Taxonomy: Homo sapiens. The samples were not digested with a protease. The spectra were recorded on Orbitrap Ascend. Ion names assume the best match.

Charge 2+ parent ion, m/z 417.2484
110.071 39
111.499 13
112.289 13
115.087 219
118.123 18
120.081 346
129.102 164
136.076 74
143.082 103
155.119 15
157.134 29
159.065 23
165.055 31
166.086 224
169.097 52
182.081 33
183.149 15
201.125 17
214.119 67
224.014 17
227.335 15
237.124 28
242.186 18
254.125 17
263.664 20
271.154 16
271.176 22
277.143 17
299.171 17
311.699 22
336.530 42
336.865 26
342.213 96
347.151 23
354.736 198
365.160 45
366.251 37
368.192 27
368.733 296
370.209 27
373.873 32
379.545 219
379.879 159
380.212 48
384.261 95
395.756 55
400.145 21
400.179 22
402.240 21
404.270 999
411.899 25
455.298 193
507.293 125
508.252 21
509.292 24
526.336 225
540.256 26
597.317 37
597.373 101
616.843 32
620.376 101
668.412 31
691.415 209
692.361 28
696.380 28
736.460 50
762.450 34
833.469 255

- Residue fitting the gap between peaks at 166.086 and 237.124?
  The spacing comes out at 71.038. That corresponds to alanine (A), residue mass 71.037.

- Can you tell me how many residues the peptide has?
  Residue count: 9.

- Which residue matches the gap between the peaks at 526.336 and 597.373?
  The match is alanine (A): gap 71.037, residue mass 71.037.

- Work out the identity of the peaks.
  y(1) +F (166.086) | y(2) +A (237.124) | y(7) (691.415) | y(8) +A (762.450) | b(2) +AA (143.082) | b(3) +K (271.176) | b(4) +A (342.213) | b(6) +AL (526.336) | b(7) +A (597.373) | b(8) +A (668.412) | a(2) (115.087) | int KAAL (384.261) | imm F (120.081)

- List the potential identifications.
  * AAKAALAAF | secure, 98%

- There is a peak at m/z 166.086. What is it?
  At m/z 166.086 the ion is y(1), which denotes the last residue (F), charge 1+.